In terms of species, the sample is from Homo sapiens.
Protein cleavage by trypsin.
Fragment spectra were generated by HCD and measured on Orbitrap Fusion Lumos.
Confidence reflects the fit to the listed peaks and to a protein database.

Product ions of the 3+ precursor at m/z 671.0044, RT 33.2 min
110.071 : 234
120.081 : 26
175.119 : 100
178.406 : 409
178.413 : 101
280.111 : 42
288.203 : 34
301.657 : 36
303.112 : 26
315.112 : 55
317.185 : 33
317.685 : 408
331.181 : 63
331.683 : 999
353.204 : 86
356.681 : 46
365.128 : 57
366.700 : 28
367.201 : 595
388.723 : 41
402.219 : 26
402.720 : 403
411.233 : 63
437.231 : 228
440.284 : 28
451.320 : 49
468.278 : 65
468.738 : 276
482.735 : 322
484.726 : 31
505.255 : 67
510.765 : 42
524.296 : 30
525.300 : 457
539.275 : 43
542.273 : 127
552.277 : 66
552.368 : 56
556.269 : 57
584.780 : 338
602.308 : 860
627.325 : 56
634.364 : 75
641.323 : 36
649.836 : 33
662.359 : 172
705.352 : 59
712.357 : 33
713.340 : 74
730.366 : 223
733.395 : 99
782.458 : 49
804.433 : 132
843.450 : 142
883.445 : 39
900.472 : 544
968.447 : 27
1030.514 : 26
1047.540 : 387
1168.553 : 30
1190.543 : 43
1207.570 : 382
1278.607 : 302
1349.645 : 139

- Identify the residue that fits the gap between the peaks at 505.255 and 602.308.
  The gap comes to 97.053. The residue that fits is proline (P), residue mass 97.053.

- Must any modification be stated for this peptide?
  Yes, the following: a TMTpro tag on the N-terminus, carbamidomethylation on C6 and carbamidomethylation on C13.

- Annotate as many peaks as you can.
  110.071: immonium H, 120.081: immonium F, 175.119: y1, 288.203: y2, 301.657: y5^2, 303.112: internal-AAC[Carbamidomethyl], 315.112: internal-PGC[Carbamidomethyl], 331.683: b3^2, 365.128: internal-C[Carbamidomethyl]FG, 367.201: b4^2, 402.720: b5^2, 440.284: a1, 468.278: b1, 482.735: b6^2, 505.255: y4, 525.300: b2, 556.269: b7^2, 584.780: b8^2, 602.308: y5, 634.364: a3, 641.323: b9^2, 662.359: b3, 705.352: b10^2, 713.340: y6-17, 730.366: y6, 733.395: b4, 804.433: b5, 843.450: y7, 883.445: y8-17, 900.472: y8, 1030.514: y9-17, 1047.540: y9, 1168.553: b8, 1190.543: y10-17, 1207.570: y10, 1278.607: y11, 1349.645: y12

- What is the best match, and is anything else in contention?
  1. [TMTpro]-YGHAAC[Carbamidomethyl]FGLQPGC[Carbamidomethyl]LR [0.99]

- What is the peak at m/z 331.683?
  What appears at m/z 331.683 is b3^2, namely the first 3 residues (YGH), charge 2+.

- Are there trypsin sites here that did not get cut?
  No, none.